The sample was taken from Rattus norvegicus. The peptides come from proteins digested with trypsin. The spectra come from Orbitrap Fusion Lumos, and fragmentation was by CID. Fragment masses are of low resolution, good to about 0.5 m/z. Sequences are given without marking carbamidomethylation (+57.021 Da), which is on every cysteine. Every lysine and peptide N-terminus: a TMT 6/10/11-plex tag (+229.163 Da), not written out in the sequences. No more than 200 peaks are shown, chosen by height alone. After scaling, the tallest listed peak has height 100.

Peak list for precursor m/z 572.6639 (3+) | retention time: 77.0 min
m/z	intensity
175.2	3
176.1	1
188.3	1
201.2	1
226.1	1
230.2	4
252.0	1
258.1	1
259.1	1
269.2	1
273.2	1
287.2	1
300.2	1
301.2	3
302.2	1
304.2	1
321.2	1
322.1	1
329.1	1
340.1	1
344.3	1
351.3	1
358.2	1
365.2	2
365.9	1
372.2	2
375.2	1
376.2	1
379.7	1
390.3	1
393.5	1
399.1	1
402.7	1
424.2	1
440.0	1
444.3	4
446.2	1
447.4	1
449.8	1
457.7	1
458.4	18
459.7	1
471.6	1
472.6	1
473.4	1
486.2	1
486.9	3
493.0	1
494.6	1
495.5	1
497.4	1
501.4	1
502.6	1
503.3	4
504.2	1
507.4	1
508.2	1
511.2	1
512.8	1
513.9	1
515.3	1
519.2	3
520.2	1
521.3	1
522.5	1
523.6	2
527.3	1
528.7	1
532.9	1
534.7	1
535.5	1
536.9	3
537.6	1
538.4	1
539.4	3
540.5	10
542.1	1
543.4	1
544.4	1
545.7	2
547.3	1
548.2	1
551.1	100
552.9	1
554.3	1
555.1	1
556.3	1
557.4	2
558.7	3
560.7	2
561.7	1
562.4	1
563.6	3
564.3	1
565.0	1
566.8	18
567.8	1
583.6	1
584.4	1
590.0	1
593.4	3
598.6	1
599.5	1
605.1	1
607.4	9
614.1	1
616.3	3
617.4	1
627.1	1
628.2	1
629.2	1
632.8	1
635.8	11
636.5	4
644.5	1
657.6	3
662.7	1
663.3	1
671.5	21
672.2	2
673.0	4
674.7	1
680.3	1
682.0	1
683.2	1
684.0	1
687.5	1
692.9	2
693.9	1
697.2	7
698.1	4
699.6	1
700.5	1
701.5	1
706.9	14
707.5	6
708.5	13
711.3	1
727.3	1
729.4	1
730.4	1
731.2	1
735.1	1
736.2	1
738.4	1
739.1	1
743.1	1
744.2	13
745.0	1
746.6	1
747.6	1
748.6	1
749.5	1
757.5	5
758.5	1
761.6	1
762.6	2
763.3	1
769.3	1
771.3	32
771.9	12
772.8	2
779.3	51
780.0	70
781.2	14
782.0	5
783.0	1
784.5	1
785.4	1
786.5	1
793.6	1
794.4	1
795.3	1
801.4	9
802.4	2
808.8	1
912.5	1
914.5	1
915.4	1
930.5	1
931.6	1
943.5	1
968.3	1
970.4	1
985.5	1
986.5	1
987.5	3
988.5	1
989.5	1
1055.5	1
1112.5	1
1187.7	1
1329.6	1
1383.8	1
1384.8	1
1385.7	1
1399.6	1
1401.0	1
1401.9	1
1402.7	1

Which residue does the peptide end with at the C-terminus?
R (arginine).

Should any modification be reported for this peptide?
None to report.

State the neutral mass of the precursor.
1714.970 Da, which is the difference m/z − 1.00728 multiplied by 3.

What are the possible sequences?
1. AAKGEGQLGAAER (confident, 99%)

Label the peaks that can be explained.
175.2 y1
301.2 b1
365.2 b3^2
458.4 b5^2
486.9 b6^2
503.3 y5
504.2 y5+i
551.1 b7^2
566.8 p-H2O^3
607.4 b8^2
616.3 y6
617.4 y6+i
635.8 b9^2
671.5 b10^2
673.0 y11^2
706.9 b11^2
708.5 y12^2
744.2 y7
745.0 y7+i
771.3 b12^2
801.4 y8
802.4 y8+i
987.5 y10
988.5 y10+i

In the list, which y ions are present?
y1, y5, y6, y7, y8, y10, y11 and y12.